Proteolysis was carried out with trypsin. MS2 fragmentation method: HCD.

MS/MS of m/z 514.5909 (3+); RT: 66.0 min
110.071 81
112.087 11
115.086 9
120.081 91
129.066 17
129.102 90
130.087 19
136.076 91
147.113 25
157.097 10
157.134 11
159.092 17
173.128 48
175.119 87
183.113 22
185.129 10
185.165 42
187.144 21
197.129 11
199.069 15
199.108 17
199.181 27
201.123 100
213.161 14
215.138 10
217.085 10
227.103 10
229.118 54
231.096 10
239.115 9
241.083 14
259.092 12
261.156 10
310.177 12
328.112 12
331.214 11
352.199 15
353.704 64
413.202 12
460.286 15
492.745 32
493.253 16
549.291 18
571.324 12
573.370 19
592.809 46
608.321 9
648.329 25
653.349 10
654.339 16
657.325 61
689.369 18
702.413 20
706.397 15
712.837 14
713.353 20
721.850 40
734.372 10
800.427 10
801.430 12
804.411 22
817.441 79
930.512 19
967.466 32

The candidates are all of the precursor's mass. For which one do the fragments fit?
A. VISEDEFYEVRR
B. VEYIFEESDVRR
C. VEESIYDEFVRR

The answer is C. b and y ions that find a matching peak: 4 for A, 5 for B and 10 for C.

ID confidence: 99%
Ions assigned: a2 201.123 | Imm-F 120.081 | Imm-Y 136.076 | y1 175.119 | y5 2+ 353.704 | y10 2+ 657.325 | b2 229.118 | y9 2+ 592.809 | y11 2+ 721.850 | y7-NH3 967.466 | y7 2+ 492.745 | y10-H2O 2+ 648.329 | y6-NH3 804.411 | y8 2+ 549.291 | y5-NH3 689.369 | y5 706.397 | int(EE-H2O) 241.083 | y11-H2O 2+ 712.837 | int(EE) 259.092 | Imm-R-NH3 112.087 | y2 331.214 | int(EE-CO) 231.096